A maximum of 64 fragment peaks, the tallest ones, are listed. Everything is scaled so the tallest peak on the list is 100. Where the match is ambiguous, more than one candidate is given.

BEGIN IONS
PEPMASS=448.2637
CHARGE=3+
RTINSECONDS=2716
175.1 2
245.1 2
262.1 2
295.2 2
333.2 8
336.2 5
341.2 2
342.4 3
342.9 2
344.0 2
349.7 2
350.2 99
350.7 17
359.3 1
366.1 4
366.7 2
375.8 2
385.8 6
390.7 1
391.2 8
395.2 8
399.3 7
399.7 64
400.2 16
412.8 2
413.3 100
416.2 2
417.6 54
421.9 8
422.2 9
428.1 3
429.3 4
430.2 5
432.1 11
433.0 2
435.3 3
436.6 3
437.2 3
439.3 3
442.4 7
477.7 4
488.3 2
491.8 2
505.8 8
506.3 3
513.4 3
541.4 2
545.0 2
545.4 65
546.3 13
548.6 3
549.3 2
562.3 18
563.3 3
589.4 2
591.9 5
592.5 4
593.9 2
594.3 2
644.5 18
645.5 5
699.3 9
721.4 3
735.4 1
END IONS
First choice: [TMTpro]-GAEHVVLASR - 0.99
Mods: a TMTpro tag on the N-terminus
Formula: C52[13C]7H100N16[15N]2O17
Theoretical neutral mass: 1341.7689 Da
Error: +0.2 ppm
Explained intensity: 48%
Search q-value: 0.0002
Residues the ladder does not order: G1-E3, V6-L7
Ions assigned: y1 at 175.1, y3 at 333.2, b4++ at 350.2, b5++ at 399.7, y4-NH3 at 429.3, b7++ at 505.8, b8++ at 541.4, y5 at 545.4, y5 isotope at 546.3, b3 at 562.3, b3 isotope at 563.3, y6 at 644.5, y6 isotope at 645.5, b4 at 699.3

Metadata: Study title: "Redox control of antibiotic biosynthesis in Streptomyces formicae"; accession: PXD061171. Biological source: Streptomyces formicae. Experimental condition: material: whole-cell biomass; medium: SFM agar; time: 5 days growth. Proteins were cut into peptides with trypsin. Instrument: Orbitrap Eclipse, CID. Low-resolution MS/MS; allow 0.5 m/z on fragment masses.